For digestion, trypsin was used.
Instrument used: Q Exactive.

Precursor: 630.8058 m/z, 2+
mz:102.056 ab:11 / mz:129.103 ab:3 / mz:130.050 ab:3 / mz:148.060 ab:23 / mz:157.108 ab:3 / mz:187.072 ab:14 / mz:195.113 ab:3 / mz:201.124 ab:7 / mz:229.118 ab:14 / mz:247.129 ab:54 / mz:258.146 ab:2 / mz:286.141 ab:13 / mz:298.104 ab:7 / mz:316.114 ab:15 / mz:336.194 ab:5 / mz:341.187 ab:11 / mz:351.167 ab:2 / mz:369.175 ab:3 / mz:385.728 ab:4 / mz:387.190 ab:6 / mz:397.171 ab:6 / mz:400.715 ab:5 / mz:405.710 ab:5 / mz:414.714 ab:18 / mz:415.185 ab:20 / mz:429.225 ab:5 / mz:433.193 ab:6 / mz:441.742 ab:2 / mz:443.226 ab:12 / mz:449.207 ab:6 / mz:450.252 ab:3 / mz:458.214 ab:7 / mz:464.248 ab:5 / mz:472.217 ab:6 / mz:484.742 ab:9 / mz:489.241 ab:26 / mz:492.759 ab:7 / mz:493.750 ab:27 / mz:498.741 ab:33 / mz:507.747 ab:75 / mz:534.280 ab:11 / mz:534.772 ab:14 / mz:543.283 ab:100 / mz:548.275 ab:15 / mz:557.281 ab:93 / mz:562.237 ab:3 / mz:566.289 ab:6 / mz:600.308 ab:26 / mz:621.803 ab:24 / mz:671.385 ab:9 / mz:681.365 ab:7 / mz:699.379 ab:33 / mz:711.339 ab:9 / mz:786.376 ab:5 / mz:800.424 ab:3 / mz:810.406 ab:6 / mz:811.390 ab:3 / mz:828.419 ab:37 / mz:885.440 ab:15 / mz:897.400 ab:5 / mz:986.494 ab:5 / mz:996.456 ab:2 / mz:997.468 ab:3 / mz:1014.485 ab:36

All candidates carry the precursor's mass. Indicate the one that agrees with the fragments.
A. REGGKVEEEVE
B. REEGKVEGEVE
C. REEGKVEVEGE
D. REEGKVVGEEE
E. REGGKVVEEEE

Which one? B, REEGKVEGEVE. Matched b and y ions by option: 7 for A, 14 for B, 10 for C, 7 for D and 3 for E.

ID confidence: 99%
Fragment annotation:
102.056,immonium E
130.050,y1-H2O
148.060,y1
187.072,internal EG
229.118,y2-H2O
247.129,y2
286.141,internal VEG
298.104,internal EEG-H2O
316.114,internal EEG
341.187,b6-H2O++
405.710,b7-H2O++
414.714,b7++
415.185,y4-H2O
433.193,y4
443.226,b8++
472.217,b4
498.741,b9-H2O++
507.747,b9++
548.275,b10-H2O++
557.281,b10++
562.237,y5
600.308,b5
621.803,precursor-H2O++
671.385,a6
681.365,b6-H2O
699.379,b6
800.424,a7
810.406,b7-H2O
811.390,b7-NH3
828.419,b7
885.440,b8
986.494,a9
1014.485,b9